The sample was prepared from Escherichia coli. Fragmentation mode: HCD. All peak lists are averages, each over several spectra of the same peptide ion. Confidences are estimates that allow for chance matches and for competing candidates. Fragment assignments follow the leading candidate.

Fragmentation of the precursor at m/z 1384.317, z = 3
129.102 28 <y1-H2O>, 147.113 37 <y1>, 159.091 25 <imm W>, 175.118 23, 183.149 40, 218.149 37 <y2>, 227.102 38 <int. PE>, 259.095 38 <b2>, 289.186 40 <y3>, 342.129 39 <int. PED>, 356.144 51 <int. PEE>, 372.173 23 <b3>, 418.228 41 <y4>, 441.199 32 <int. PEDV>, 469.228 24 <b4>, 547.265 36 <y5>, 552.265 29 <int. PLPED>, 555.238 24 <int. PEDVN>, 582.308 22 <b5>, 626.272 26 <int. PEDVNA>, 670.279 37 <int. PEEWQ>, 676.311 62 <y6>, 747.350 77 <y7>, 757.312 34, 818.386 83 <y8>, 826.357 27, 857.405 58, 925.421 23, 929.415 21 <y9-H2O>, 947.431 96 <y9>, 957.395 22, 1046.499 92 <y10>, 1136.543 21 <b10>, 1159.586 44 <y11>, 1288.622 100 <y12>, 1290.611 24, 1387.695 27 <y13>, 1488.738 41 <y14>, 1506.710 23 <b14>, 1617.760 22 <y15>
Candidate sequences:
  EELPLPEDVNAEAVSPEEWQAEAETVEIVEAAEEEAAK | 99%
Source protein: Signal recognition particle receptor FtsY (ftsY, P10121) | Location: 110-147 | Stretches of unproven order: P6-N10, A11-V14, S15-A23